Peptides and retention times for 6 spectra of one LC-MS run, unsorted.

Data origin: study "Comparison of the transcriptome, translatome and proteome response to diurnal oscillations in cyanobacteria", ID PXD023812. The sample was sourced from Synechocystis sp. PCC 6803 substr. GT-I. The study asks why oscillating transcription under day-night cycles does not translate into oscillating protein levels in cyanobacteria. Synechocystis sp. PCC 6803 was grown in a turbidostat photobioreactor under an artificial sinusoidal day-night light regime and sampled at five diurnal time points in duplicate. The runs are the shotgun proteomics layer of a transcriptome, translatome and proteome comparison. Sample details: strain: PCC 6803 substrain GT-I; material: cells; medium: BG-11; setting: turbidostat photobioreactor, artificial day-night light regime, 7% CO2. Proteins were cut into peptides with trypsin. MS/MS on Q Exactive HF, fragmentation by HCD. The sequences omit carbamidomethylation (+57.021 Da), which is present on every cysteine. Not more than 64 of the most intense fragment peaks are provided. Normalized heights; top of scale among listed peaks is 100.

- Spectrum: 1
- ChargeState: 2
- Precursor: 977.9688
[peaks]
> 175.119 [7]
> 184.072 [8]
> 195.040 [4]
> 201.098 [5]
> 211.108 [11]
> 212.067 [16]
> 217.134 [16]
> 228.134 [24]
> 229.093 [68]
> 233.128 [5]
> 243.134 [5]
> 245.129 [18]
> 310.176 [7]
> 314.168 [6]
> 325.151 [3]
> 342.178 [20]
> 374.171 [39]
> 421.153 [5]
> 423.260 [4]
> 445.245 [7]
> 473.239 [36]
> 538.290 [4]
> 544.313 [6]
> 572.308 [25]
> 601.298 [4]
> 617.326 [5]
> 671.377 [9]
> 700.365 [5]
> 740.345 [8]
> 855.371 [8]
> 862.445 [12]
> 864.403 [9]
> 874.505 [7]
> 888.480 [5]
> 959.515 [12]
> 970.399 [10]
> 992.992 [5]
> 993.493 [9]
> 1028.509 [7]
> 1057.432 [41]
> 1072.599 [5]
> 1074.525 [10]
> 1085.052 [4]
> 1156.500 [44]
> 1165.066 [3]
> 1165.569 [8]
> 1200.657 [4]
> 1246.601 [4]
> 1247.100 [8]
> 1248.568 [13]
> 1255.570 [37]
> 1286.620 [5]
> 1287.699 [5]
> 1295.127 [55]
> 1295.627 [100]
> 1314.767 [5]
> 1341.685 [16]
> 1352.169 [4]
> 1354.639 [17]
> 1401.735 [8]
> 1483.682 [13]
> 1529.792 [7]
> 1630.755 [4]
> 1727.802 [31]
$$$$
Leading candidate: VQPFEVVVSDDSDDLYK - 0.99
Peak identities:
| m/z | ion |
|---|---|
| 211.108 | b2-NH3+ |
| 228.134 | b2+ |
| 310.176 | y2+ |
| 374.171 | int(PFE) |
| 423.260 | y3+ |
| 473.239 | int(PFEV) |
| 538.290 | y4+ |
| 572.308 | int(PFEVV) |
| 601.298 | b5+ |
| 671.377 | int(PFEVVV) |
| 700.365 | b6+ |
| 740.345 | y6+ |
| 855.371 | y7+ |
| 864.403 | y15++ |
| 970.399 | y8+ |
| 1057.432 | y9+ |
| 1156.500 | y10+ |
| 1255.570 | y11+ |
| 1354.639 | y12+ |
| 1483.682 | y13+ |
| 1630.755 | y14+ |
| 1727.802 | y15+ |
Looks chimeric with: ELAIQNSQIASAIALEER (2+), giving y1+ 175.119, b2+ 243.134, b3+ 314.168, y5+ 617.326, y8+ 888.480, y9+ 959.515, y10+ 1072.599, y11+ 1200.657, y13+ 1401.735, y14+ 1529.792
RT: 52.7 min

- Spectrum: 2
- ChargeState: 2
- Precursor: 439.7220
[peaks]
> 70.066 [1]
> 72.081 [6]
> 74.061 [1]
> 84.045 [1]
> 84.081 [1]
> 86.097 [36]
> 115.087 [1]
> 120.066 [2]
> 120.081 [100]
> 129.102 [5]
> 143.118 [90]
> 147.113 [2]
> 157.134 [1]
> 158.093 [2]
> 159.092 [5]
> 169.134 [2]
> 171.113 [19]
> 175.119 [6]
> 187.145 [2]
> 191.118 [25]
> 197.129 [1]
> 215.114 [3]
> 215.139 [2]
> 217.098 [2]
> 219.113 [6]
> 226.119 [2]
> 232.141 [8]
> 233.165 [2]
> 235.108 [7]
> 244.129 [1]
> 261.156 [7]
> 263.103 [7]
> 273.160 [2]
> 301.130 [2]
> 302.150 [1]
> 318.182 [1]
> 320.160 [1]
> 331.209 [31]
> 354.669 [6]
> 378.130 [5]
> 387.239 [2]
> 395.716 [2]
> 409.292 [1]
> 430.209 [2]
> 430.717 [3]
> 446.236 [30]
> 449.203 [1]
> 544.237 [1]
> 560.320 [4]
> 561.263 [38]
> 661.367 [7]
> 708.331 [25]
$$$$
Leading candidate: GLFDDVGR - 0.99
Peak identities:
| m/z | ion |
|---|---|
| 72.081 | imm. V |
| 86.097 | imm. L/I |
| 120.081 | imm. F |
| 143.118 | a2+ |
| 158.093 | y1-NH3+ |
| 171.113 | b2+ |
| 175.119 | y1+ |
| 215.114 | y2-NH3+ |
| 232.141 | y2+ |
| 235.108 | int(FD-CO) |
| 263.103 | int(FD) |
| 318.182 | b3+ |
| 331.209 | y3+ |
| 354.669 | y6++ |
| 378.130 | int(FDD) |
| 430.717 | precursor-H2O++ |
| 446.236 | y4+ |
| 544.237 | y5-NH3+ |
| 561.263 | y5+ |
| 708.331 | y6+ |
RT: 42.3 min

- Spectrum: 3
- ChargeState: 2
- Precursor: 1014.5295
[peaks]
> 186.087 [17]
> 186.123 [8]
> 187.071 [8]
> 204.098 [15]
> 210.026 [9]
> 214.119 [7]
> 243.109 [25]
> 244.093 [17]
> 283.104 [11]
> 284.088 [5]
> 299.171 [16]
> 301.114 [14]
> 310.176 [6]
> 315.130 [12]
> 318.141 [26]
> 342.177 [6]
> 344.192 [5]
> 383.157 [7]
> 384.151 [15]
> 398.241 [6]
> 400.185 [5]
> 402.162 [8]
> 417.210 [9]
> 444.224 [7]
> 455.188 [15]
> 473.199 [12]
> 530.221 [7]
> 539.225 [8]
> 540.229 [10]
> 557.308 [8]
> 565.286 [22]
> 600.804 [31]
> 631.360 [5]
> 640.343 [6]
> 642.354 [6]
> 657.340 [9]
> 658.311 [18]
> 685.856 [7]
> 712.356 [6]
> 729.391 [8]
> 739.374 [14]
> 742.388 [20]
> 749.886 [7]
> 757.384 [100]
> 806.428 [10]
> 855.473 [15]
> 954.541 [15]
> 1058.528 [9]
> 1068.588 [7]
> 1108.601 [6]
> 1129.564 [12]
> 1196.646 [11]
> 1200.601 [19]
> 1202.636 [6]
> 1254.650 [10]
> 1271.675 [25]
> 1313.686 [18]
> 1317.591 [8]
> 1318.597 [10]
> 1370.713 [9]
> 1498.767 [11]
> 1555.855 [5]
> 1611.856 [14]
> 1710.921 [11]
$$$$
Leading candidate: DGAASAGKVPGFAALGQIVNQG - 0.99
Peak identities:
| m/z | ion |
|---|---|
| 186.087 | y2-H2O+ |
| 186.123 | int(GK) |
| 187.071 | y2-NH3+ |
| 204.098 | y2+ |
| 214.119 | int(VN) |
| 243.109 | int(NQ) |
| 244.093 | b3+ |
| 299.171 | int(LGQ) |
| 301.114 | y3-NH3+ |
| 315.130 | b4+ |
| 318.141 | y3+ |
| 342.177 | int(VNQ) |
| 344.192 | int(SAGK) |
| 384.151 | b5-H2O+ |
| 398.241 | int(GQIV) |
| 400.185 | y4-NH3+ |
| 402.162 | b5+ |
| 417.210 | y4+ |
| 444.224 | int(PGFAA) |
| 455.188 | b6-H2O+ |
| 473.199 | b6+ |
| 530.221 | b7+ |
| 557.308 | int(PGFAAL) |
| 565.286 | b13++ |
| 600.804 | b14++ |
| 657.340 | b15++ |
| 658.311 | b8+ |
| 685.856 | b16++ |
| 729.391 | a9+ |
| 739.374 | b9-H2O+ |
| 749.886 | b17++ |
| 757.384 | b9+ |
| 806.428 | b18++ |
| 1058.528 | b12+ |
| 1129.564 | b13+ |
| 1200.601 | b14+ |
| 1254.650 | y13-NH3+ |
| 1271.675 | y13+ |
| 1313.686 | b15+ |
| 1370.713 | b16+ |
| 1498.767 | b17+ |
| 1555.855 | y16+ |
| 1611.856 | b18+ |
| 1710.921 | b19+ |
RT: 57.7 min

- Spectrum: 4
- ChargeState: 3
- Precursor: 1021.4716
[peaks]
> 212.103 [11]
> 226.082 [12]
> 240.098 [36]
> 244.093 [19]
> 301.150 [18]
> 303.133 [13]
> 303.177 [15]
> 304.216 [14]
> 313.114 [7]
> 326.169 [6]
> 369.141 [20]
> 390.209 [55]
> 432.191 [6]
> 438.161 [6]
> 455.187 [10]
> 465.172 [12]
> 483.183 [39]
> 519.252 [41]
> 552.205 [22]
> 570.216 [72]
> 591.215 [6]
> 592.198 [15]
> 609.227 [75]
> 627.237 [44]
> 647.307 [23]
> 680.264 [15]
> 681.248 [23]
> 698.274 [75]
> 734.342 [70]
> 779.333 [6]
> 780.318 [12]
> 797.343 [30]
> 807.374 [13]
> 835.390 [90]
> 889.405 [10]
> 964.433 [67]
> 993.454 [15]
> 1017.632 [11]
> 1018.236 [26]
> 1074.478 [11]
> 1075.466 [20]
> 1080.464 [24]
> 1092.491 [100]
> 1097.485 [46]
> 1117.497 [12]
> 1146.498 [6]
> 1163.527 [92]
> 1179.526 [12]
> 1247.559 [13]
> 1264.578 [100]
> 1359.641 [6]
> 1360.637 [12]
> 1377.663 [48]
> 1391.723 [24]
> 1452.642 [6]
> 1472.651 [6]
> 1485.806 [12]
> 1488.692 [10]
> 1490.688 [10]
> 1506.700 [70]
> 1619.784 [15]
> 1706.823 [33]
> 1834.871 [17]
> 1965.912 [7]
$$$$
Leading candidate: [-17.0265]-QQENSGAVSNVMQSIELTAQETSQESQR - 0.99
Peak identities:
| m/z | ion |
|---|---|
| 212.103 | a2+ |
| 226.082 | int(EN-H2O) |
| 240.098 | b2+ |
| 244.093 | int(EN) |
| 301.150 | int(VSN) |
| 303.177 | y2+ |
| 369.141 | b3+ |
| 390.209 | y3+ |
| 432.191 | int(SNVM) |
| 455.187 | a4+ |
| 465.172 | b4-H2O+ |
| 483.183 | b4+ |
| 519.252 | y4+ |
| 552.205 | b5-H2O+ |
| 570.216 | b5+ |
| 609.227 | b6-H2O+ |
| 627.237 | b6+ |
| 647.307 | y5+ |
| 680.264 | b7-H2O+ |
| 681.248 | b7-NH3+ |
| 698.274 | b7+ |
| 734.342 | y6+ |
| 779.333 | b8-H2O+ |
| 780.318 | b8-NH3+ |
| 797.343 | b8+ |
| 835.390 | y7+ |
| 964.433 | y8+ |
| 1074.478 | y9-H2O+ |
| 1075.466 | y9-NH3+ |
| 1080.464 | b11-NH3+ |
| 1092.491 | y9+ |
| 1097.485 | b11+ |
| 1146.498 | y10-NH3+ |
| 1163.527 | y10+ |
| 1247.559 | y11-NH3+ |
| 1264.578 | y11+ |
| 1359.641 | y12-H2O+ |
| 1360.637 | y12-NH3+ |
| 1377.663 | y12+ |
| 1488.692 | y13-H2O+ |
| 1506.700 | y13+ |
| 1619.784 | y14+ |
| 1706.823 | y15+ |
| 1834.871 | y16+ |
| 1965.912 | y17+ |
RT: 65.9 min

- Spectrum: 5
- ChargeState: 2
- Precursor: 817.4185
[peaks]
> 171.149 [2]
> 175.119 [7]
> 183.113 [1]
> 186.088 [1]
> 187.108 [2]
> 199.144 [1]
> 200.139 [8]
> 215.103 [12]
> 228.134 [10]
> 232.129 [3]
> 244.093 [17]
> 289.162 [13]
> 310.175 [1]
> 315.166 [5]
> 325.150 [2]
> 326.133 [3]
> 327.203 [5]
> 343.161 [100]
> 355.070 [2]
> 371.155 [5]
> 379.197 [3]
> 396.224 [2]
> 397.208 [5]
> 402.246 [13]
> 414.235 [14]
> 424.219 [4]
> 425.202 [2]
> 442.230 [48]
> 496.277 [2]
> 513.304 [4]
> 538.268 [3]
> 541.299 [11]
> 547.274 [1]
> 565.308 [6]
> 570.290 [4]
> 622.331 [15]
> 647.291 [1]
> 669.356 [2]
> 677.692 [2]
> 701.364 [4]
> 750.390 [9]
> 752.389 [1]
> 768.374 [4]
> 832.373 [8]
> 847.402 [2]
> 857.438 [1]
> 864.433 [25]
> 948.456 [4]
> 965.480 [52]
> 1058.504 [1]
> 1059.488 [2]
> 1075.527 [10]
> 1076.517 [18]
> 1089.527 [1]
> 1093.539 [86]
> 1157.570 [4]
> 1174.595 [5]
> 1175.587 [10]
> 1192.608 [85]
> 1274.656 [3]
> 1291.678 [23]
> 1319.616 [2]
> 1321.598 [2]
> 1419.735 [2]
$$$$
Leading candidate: VDQVVQTNQGYINR - 0.99
Peak identities:
| m/z | ion |
|---|---|
| 171.149 | int(VV-CO) |
| 175.119 | y1+ |
| 186.088 | int(QG) |
| 187.108 | a2+ |
| 199.144 | int(VV) |
| 200.139 | int(QV-CO) |
| 215.103 | b2+ |
| 228.134 | int(QV) |
| 244.093 | int(DQ) |
| 289.162 | y2+ |
| 315.166 | a3+ |
| 325.150 | b3-H2O+ |
| 326.133 | b3-NH3+ |
| 327.203 | int(QVV) |
| 343.161 | b3+ |
| 402.246 | y3+ |
| 414.235 | a4+ |
| 424.219 | b4-H2O+ |
| 425.202 | b4-NH3+ |
| 442.230 | b4+ |
| 513.304 | a5+ |
| 538.268 | y9-H2O++ |
| 541.299 | b5+ |
| 547.274 | y9++ |
| 565.308 | y4+ |
| 622.331 | y5+ |
| 669.356 | b6+ |
| 701.364 | y12-H2O++ |
| 750.390 | y6+ |
| 752.389 | b7-H2O+ |
| 847.402 | y7-NH3+ |
| 864.433 | y7+ |
| 948.456 | y8-NH3+ |
| 965.480 | y8+ |
| 1075.527 | y9-H2O+ |
| 1076.517 | y9-NH3+ |
| 1093.539 | y9+ |
| 1174.595 | y10-H2O+ |
| 1175.587 | y10-NH3+ |
| 1192.608 | y10+ |
| 1274.656 | y11-NH3+ |
| 1291.678 | y11+ |
| 1419.735 | y12+ |
RT: 29.9 min

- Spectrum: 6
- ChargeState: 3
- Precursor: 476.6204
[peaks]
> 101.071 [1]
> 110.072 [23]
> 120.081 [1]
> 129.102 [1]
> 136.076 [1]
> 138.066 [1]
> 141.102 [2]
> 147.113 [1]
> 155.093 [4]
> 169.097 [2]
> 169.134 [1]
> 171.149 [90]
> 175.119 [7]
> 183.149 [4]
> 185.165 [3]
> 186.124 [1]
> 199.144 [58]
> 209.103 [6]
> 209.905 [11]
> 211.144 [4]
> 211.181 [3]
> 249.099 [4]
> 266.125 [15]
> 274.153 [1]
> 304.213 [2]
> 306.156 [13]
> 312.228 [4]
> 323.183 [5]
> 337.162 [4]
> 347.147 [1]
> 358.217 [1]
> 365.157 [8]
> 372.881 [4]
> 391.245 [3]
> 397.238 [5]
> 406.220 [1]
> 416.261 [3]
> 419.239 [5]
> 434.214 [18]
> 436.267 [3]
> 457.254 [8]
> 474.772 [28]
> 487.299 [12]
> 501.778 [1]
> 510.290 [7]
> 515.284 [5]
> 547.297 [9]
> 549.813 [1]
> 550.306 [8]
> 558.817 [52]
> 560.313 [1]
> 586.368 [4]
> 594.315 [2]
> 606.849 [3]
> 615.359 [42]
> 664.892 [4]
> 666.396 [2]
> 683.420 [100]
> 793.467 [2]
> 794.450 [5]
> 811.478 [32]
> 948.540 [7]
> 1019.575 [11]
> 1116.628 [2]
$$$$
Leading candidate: VVLPAHQPVAQLR - 0.99
Peak identities:
| m/z | ion |
|---|---|
| 101.071 | imm. Q |
| 110.072 | imm. H |
| 141.102 | int(PA-CO) |
| 169.097 | int(PA) |
| 171.149 | a2+ |
| 175.119 | y1+ |
| 183.149 | int(LP-CO) |
| 199.144 | b2+ |
| 209.103 | int(AH) |
| 211.144 | int(LP) |
| 266.125 | int(HQ) |
| 306.156 | int(PAH) |
| 312.228 | b3+ |
| 337.162 | int(AHQ) |
| 372.881 | y10+++ |
| 416.261 | y3+ |
| 419.239 | int(LPAH) |
| 434.214 | int(PAHQ) |
| 474.772 | y8++ |
| 487.299 | y4+ |
| 501.778 | y9-NH3++ |
| 510.290 | y9++ |
| 550.306 | y10-NH3++ |
| 558.817 | y10++ |
| 586.368 | y5+ |
| 606.849 | y11-NH3++ |
| 615.359 | y11++ |
| 664.892 | y12++ |
| 666.396 | y6-NH3+ |
| 683.420 | y6+ |
| 794.450 | y7-NH3+ |
| 811.478 | y7+ |
| 948.540 | y8+ |
| 1019.575 | y9+ |
| 1116.628 | y10+ |
RT: 31.5 min